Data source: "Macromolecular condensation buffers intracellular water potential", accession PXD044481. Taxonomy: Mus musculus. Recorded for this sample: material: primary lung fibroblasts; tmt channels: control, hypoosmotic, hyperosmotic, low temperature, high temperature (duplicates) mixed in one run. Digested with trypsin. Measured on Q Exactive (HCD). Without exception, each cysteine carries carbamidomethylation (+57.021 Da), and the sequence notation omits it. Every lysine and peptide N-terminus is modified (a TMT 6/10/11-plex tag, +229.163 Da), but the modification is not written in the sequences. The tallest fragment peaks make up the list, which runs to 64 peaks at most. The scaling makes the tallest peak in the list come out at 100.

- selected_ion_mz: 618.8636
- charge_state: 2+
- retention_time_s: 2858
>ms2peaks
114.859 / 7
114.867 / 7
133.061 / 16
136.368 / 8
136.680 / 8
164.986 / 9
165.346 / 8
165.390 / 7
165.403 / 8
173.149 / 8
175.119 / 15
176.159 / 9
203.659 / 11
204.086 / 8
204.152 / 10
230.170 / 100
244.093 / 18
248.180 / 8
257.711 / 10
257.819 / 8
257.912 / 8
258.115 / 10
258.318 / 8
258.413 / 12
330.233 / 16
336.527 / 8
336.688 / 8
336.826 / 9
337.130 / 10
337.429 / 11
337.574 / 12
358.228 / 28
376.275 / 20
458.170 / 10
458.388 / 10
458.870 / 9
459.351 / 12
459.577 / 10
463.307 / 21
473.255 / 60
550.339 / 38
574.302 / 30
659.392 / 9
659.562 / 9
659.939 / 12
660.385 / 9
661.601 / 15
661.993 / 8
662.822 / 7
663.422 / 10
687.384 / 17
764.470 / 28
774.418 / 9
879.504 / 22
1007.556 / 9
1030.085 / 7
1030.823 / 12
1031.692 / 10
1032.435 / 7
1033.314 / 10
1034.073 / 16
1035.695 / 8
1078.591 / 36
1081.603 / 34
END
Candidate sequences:
* QDTISSK 99%
Mods: only the fixed ones
Chemical formula: C47[13C]8H95N11[15N]2O18
Calculated mass: 1235.7127 Da
Precursor mass error: -0.1 ppm
Share of listed intensity explained: 43%
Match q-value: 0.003
From protein: Albumin (ALB, P02769)
Protein positions: 291-297
Neutral mass: 1235.713 Da
Order taken from the database: none
Labelled peaks: {"intact tag": 230.17, "b2": 473.26, "y3": 550.34, "b3": 574.30, "b1": 358.23, "y5": 764.47, "y6": 879.50, "y2": 463.31, "y1": 376.28, "b4": 687.38, "a1": 330.23, "y4": 663.42, "b5": 774.42, "a4": 659.39}